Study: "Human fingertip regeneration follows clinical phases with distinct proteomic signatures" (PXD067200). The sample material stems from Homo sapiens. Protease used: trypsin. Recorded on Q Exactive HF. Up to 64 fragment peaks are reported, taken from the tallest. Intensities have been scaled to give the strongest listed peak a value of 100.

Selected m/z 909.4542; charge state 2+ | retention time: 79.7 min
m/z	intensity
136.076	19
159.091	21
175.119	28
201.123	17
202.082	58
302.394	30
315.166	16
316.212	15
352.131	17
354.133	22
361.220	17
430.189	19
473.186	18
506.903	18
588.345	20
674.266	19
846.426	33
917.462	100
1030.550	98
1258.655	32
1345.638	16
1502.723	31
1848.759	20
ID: NSISDDRLETQSLPSR - fairly confident
Molecular formula: C73H124N24O30; Calculated mass: 1816.8915 Da; Error: +1.3 ppm; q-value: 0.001; Source protein: Tyrosine-protein phosphatase non-receptor type 4 (PTPN4, P29074); Organism: Homo sapiens; Measured neutral mass: 1816.894 Da
Assigned peaks:
mz,ion
175.119,y1
201.123,SI internal
202.082,b2
315.166,b3
917.462,y8
1030.550,y9